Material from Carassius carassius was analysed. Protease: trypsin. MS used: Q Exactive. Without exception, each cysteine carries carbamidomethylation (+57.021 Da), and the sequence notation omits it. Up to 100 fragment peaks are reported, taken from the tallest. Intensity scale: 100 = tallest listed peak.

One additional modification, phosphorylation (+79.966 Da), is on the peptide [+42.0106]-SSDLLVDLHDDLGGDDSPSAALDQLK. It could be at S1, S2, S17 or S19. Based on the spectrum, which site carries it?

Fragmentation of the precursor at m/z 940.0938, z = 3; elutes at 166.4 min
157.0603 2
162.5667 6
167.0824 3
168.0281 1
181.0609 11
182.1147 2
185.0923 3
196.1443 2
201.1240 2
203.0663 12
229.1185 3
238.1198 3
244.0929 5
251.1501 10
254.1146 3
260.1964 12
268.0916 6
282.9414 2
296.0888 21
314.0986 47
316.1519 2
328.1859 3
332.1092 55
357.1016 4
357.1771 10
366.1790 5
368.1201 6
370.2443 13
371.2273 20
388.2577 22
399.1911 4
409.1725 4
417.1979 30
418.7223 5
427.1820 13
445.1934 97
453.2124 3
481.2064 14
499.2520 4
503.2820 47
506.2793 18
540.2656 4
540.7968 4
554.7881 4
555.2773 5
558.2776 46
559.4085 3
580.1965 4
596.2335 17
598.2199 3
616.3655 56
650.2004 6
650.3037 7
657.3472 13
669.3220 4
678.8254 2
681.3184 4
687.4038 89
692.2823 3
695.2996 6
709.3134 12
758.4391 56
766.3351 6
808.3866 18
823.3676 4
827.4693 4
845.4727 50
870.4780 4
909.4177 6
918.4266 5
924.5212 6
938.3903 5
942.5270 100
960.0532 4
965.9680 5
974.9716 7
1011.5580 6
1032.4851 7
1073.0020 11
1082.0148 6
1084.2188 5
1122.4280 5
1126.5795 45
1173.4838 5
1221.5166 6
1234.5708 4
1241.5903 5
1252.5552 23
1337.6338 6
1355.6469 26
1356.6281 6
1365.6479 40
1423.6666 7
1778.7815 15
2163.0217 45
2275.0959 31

The site is S17, and the peptide is written [+42.0106]-SSDLLVDLHDDLGGDDS[+79.9663]PSAALDQLK. The signal assigned to y8 at 845.4727 and y9 at 942.5270 is compatible with S17 and not with S19. The modification must be on S17, not on S2, to fit b3 at 332.1092, b4 at 445.1934 and b5 at 558.2776. A modification at S17 accounts for b3 at 332.1092, b4 at 445.1934 and b5 at 558.2776, whereas one at S1 does not.

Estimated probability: 99%
Explained peaks: y9 942.53; b4 445.19; y6 687.40; y5 616.37; y7 758.44; b3 332.11; y8 845.47; y4 503.28; b3-18 314.10; b5 558.28; y11-98 1126.58; y21-98 2163.02; b12 1365.65; a4 417.20; y14-98 1355.65; y3 388.26; y3-17 371.23; y10-98^2 506.28; b17-98 1778.78; int(DLHD) 481.21; b6 657.35; y3-18 370.24; b4-18 427.18; y2 260.20; int(SD) 203.07; int(LDQ) 357.18; int(LH) 251.15; y19-98^2 974.97; y20-98^2 1032.49; y10-98 1011.56; int(HDD) 368.12; y21-98^2 1082.01; y9-18 924.52; int(DQ) 244.09; y12-98 1241.59; int(DLH) 366.18; int(PSAALD) 555.28; y18-98^2 918.43; b5-18 540.27; b11-18 1234.57; y8-18 827.47; int(LVD) 328.19; int(DL) 229.12; int(PS-18) 167.08; int(PS) 185.09; int(DL-28) 201.12; int(SDL) 316.15